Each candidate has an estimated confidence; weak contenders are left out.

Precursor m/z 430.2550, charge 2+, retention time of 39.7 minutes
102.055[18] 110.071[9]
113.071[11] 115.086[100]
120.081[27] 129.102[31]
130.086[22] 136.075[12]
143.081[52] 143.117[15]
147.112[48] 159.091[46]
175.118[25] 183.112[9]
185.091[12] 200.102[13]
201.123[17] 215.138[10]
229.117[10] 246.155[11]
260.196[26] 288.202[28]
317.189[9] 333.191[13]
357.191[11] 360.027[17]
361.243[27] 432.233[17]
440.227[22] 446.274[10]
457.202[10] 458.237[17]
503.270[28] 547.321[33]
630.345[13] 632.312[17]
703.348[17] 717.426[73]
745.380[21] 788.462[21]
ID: AAGLWTIK
Assignment confidence: 99%
Other contenders: none close
Modifications: none
Share of listed intensity explained: 57%
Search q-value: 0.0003
Neutral mass: 858.495 Da
Specificity: one end was not made by the enzyme
Residues whose order the peaks leave open: none
Peak identities: 115.086 is a2; 717.426 is y6; 143.081 is b2; 147.112 is y1; 159.091 is immonium W; 547.321 is y4; 129.102 is y1-H2O; 361.243 is y3; 260.196 is y2; 130.086 is y1-NH3; 788.462 is y7; 458.237 is internal-GLWT; 200.102 is b3; 357.191 is internal-GLW; 215.138 is internal-TI

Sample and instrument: Species: Actinia fragacea. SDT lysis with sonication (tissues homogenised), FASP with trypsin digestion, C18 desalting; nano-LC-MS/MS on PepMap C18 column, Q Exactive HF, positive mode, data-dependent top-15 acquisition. The sample: extract: SDT buffer protein extract, trypsin digest. Digestion of the proteins employed trypsin. Tandem mass spectra were obtained on Q Exactive HF by means of HCD fragmentation.